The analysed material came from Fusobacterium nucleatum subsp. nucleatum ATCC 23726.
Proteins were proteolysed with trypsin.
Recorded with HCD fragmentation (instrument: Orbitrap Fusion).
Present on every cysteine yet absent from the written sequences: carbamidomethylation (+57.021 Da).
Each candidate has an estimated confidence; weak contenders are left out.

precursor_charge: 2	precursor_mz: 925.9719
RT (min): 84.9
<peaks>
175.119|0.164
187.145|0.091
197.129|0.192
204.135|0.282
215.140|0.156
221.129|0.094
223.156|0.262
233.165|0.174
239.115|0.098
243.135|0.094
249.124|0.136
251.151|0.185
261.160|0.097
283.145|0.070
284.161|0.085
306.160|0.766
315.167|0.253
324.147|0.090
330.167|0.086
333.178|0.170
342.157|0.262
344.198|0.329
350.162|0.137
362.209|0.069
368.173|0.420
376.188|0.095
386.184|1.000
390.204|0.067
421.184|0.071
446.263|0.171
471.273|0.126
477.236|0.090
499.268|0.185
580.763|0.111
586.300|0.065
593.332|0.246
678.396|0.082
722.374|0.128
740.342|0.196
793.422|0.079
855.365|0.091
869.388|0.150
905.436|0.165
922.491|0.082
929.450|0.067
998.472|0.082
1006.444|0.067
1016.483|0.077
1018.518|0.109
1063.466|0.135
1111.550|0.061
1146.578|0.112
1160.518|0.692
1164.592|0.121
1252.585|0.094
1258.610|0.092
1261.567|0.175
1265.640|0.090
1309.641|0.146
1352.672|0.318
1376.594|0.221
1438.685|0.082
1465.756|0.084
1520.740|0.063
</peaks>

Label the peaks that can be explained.
m/z 204.135: y(2)
m/z 333.178: y(3)
m/z 446.263: y(4)
m/z 593.332: y(5)
m/z 722.374: y(6)
m/z 922.491: y(8)
m/z 1164.592: y(12)
m/z 1265.640: y(13)
m/z 1352.672: y(14)
m/z 1465.756: y(15)
m/z 249.124: b(2)
m/z 386.184: b(3)
m/z 499.268: b(4)
m/z 586.300: b(5)
m/z 929.450: b(10)
m/z 1016.483: b(11)
m/z 1258.610: b(13)
m/z 315.167: y(3)-H2O
m/z 1146.578: y(12)-H2O
m/z 368.173: b(3)-H2O
m/z 998.472: b(11)-H2O
m/z 1111.550: b(12)-H2O
m/z 221.129: a(2)
m/z 471.273: a(4)
m/z 330.167: int SLE
m/z 390.204: int LEF
m/z 477.236: int SLEF

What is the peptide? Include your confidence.
FTHISTGGGASLEFLEGK - 99%
Likely interfering peptide: ITFIDTPGHEAFTDMR [z=2] - y(1) 175.119, b(2) 215.140, y(2) 306.160, b(3) 362.209, y(3) 421.184, y(6) 740.342, y(7) 869.388, y(8) 1006.444, y(9) 1063.466, y(10) 1160.518, y(11) 1261.567, y(12) 1376.594